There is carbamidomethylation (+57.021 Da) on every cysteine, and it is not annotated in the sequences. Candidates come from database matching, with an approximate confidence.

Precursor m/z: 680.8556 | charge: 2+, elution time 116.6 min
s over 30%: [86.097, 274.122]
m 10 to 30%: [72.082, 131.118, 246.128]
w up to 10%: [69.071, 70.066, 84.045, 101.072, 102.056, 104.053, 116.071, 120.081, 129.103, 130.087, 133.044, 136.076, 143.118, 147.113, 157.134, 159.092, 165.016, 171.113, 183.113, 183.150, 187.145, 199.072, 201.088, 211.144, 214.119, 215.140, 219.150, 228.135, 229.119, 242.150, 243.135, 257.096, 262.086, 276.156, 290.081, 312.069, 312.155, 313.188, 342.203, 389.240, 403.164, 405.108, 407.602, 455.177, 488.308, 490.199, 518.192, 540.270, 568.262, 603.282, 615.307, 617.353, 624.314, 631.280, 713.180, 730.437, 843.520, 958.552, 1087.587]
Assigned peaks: none made
Leading candidate: unassigned
Precursor neutral mass: 1359.697 Da

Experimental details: The origin of the sample is Cryptococcus neoformans VNI. Conditions of this sample: strain: clinical isolate 2807 (VNI); material: cytoplasmic protein extract of yeast cells; medium: minimal medium. The proteins had been digested by trypsin. Data were collected on Q Exactive HF.